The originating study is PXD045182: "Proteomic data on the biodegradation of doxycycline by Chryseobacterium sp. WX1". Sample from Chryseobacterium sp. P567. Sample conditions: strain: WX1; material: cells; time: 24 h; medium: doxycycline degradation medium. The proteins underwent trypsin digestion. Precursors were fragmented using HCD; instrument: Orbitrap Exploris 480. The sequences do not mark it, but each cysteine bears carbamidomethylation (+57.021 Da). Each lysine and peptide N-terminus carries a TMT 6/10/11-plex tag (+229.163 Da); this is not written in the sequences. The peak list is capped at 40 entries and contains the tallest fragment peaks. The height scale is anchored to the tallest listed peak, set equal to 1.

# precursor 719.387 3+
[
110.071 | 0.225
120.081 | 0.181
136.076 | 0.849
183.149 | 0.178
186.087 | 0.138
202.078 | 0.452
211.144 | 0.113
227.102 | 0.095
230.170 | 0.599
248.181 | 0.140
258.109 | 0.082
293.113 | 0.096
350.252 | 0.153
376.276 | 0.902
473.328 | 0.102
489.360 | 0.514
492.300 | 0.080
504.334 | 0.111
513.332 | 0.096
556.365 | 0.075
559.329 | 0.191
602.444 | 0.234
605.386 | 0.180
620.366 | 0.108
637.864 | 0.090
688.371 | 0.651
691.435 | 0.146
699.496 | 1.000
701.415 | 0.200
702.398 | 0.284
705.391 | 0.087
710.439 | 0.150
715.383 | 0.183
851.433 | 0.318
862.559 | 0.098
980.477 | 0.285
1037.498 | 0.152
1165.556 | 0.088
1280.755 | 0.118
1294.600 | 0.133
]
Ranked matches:
1. DTIEYEGQEYPLIK (0.99)
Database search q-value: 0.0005
Neutral mass: 2155.139 Da
Residues the ladder does not order: D1-I3
Peaks accounted for:
mz,ion
136.076,Imm-Y
183.149,internal PL-28
186.087,internal GQ
211.144,internal PL
230.170,whole tag
258.109,internal QE
293.113,internal EY
350.252,y4^2+
376.276,y1
489.360,y2
559.329,b3
602.444,y3
688.371,b4
699.496,y4
851.433,b5
862.559,y5
980.477,b6
1037.498,b7
1165.556,b8
1294.600,b9